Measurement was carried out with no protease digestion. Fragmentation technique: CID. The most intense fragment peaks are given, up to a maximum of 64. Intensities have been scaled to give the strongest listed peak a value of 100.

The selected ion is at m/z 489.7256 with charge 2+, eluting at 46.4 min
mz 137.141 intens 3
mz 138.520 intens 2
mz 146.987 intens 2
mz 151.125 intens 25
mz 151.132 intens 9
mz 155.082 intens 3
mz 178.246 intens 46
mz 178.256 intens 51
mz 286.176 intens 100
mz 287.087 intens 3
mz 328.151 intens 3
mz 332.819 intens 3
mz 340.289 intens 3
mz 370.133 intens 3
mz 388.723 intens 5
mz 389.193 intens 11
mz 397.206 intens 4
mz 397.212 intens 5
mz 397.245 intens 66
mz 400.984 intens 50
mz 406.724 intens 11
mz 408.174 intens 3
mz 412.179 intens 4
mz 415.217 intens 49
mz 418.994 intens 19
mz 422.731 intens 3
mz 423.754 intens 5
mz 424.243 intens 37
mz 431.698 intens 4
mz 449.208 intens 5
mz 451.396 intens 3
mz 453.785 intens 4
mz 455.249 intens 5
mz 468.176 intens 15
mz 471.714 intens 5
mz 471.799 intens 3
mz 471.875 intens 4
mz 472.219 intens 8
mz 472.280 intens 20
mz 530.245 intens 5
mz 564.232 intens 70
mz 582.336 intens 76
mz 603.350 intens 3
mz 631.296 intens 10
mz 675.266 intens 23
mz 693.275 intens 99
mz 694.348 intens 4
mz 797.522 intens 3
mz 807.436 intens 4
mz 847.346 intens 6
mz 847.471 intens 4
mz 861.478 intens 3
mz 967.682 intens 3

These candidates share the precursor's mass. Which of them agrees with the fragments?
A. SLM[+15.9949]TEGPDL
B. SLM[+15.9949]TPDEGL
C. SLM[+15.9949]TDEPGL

C fits best.

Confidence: very strong, 99%
Fragment matches: int(PG) = 155.082, y3 = 286.176, y4-H2O = 397.206, y4 = 415.217, b4 = 449.208, y5 = 530.245, b5 = 564.232, y6 = 631.296, b6-H2O = 675.266, b6 = 693.275, b8 = 847.346